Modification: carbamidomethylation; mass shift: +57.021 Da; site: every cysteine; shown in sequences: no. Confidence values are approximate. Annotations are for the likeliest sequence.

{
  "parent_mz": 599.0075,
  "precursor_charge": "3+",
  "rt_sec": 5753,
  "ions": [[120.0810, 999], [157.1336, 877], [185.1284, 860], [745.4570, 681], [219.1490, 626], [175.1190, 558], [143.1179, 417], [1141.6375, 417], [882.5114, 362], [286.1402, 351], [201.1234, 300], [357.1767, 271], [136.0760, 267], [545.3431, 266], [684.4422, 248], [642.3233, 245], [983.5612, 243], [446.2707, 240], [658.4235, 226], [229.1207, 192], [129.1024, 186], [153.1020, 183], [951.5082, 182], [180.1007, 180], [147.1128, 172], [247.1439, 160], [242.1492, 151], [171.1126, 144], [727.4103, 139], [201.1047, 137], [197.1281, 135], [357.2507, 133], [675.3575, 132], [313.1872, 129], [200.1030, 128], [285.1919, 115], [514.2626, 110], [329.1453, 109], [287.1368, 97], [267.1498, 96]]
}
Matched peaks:
175.1190 → y1
446.2707 → y4
545.3431 → y5
658.4235 → y6
745.4570 → y7
882.5114 → y8
983.5612 → y9
1141.6375 → y11
185.1284 → b2
313.1872 → b4
157.1336 → a2
285.1919 → a4
143.1179 → int. GI-CO
171.1126 → int. GI
200.1030 → int. AAG
201.1234 → int. SL
242.1492 → int. AGI
286.1402 → int. GID
357.1767 → int. AGID
Call: LAAGIDLGTTHSLVATVR
Confidence: 99%
Alternatives: n/a
Precursor error: +0.4 ppm | Cleavages seen: 10 of 17 | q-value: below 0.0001 | Protein: Chaperone protein HscA (hscA, B4EZU4) | Location: 20-37 | Precursor neutral mass: 1794.001 Da | Order not fixed by the main ion series: L1-A2, A3-G4, I5-L7, G8-T9, A15-V17

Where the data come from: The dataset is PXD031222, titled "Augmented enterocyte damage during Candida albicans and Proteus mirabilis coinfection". The study covers Candida albicans and Proteus mirabilis HI4320. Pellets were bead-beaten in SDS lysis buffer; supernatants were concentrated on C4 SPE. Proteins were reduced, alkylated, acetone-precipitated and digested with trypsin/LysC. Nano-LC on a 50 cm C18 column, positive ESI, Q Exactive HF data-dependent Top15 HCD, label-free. The sample: strain: HI4320; medium: KBM cell culture medium; treatment: none (unconditioned medium); time: 5 h. The protease used was trypsin. Note that the instrument was Q Exactive HF.